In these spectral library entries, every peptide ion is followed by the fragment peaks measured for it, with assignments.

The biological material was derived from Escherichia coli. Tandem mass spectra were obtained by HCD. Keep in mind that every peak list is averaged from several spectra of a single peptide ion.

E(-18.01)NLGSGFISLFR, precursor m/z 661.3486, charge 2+
101.07|15
102.06|18
110.07|15
115.09|21
116.07|38
120.08|63 "imm(F)"
136.08|42
147.08|18
169.13|17
175.12|54 "y1"
183.15|25
197.13|25
199.11|19
211.14|19
215.14|33
217.13|19
227.10|46
229.12|15
229.16|81
230.11|29
244.13|77
245.11|16
263.14|16
296.20|23
311.17|40 "a3"
322.19|34 "y2"
326.21|15
339.17|49 "b3"
344.18|45
396.19|56 "b4"
435.27|21 "y3"
465.21|18 "b5-H2O"
522.23|32 "b6-H2O"
522.30|100 "y4"
583.33|31
635.39|69 "y5"
782.46|30 "y6"
839.48|86 "y7"
926.51|54 "y8"
983.53|58 "y9"
Confidence: 99%

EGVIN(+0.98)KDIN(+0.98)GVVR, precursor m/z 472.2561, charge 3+
102.06|13 "a1"
120.08|19
129.10|67
130.09|11
134.99|7
136.08|42
147.11|18
169.06|17 "b2-H2O"
171.11|7
175.12|35 "y1"
178.05|15
185.17|11
187.07|18 "b2"
199.11|12
201.12|9
226.12|25
240.13|22
246.18|11
249.16|17
255.15|13
268.13|9 "b3-H2O"
274.19|29 "y2"
353.22|15
359.16|22 "internal-N(+0.98)KD"
373.26|11 "y3"
430.28|66 "y4"
444.25|11
451.26|26 "y8 2+"
454.23|9
463.78|39
499.77|12 "y9-H2O 2+"
508.77|43 "y9 2+"
527.29|7
545.30|100 "y5"
565.31|27 "y10 2+"
587.27|10
643.36|8 "y12 2+"
658.39|25 "y6"
739.36|46 "b7-H2O"
773.42|42 "y7"
Confidence: 99%

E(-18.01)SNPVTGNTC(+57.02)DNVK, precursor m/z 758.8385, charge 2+
129.10|16 "y1-H2O"
130.09|7 "y1-NH3"
136.08|8
147.11|14 "y1"
169.13|48 "internal-PV-CO"
175.12|8
197.13|14 "internal-PV"
280.17|7 "internal-PVT-H2O"
285.16|6
295.10|7 "b3-H2O"
298.18|19 "internal-PVT"
313.11|36 "b3"
360.22|10 "y3"
382.17|21 "a4"
410.17|29 "b4"
457.29|11
464.21|18
475.25|7 "y4"
481.24|32 "a5"
509.24|15 "b5"
569.28|7
593.78|11 "y11-H2O 2+"
594.27|6 "y11-NH3 2+"
602.78|21 "y11 2+"
610.28|11 "b6"
635.28|10 "y5"
702.31|6
736.33|13 "y6"
740.36|7
750.35|5
753.40|6
850.37|11 "y7"
890.37|8 "y8-NH3"
907.39|62 "y8"
990.43|6 "y9-H2O"
991.42|11 "y9-NH3"
1008.44|100 "y9"
1107.51|8 "y10"
1204.56|6 "y11"
1243.58|10
Confidence: 99%